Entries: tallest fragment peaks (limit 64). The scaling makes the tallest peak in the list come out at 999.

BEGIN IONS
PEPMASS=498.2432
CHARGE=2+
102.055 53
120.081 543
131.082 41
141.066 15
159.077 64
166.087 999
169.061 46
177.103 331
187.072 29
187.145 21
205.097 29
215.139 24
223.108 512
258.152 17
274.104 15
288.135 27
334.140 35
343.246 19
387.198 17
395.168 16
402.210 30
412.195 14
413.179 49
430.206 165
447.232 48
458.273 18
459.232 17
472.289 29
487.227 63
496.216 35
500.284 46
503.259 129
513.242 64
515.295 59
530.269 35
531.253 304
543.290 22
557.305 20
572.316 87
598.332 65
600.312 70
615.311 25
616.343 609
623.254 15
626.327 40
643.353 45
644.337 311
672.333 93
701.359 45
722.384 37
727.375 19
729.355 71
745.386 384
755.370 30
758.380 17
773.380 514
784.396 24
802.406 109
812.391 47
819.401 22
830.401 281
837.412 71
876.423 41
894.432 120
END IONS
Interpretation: TGDRTIEGF
P(correct): 99%
Competing matches: nothing close
PTMs: none
Chemical formula: C42H66N12O16
Theoretical neutral mass: 994.4720 Da
Precursor error: -0.1 ppm
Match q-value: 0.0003
Organism: Caenorhabditis elegans
Order not shown by the fragments: none
Matched peaks: 102.055 [immonium E], 120.081 [immonium F], 131.082 [a2], 141.066 [b2-18], 159.077 [b2], 166.087 [y1], 169.061 [int. EG-18], 187.072 [int. EG], 187.145 [int. TI-28], 205.097 [y2-18], 215.139 [int. TI], 223.108 [y2], 274.104 [b3], 334.140 [y3-18], 387.198 [b7(2+)], 402.210 [a4], 412.195 [b4-18], 413.179 [b4-17], 430.206 [b4], 500.284 [int. RTIE], 503.259 [a5], 513.242 [b5-18], 531.253 [b5], 616.343 [a6], 626.327 [b6-18], 644.337 [b6], 722.384 [y6], 745.386 [a7], 755.370 [b7-18], 773.380 [b7], 802.406 [a8], 812.391 [b8-18], 819.401 [y7-18], 830.401 [b8], 837.412 [y7], 876.423 [y8-18], 894.432 [y8]

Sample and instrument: The origin of the sample is Caenorhabditis elegans. Experimental condition: strain: syp-4::ha(ie29); gfp::cosa-1(meIs8); genotype: HA-tagged SYP-4, GFP-tagged COSA-1; material: meiotic nuclei from germline; time: young adult (48 hours after L1); medium: peptone-enriched nematode growth medium with E. coli OP50; treatment: bait: anti-HA antibody (SYP-4::HA); extract: anti-HA immunoprecipitation, in-gel digestion. Protein cleavage by chymotrypsin.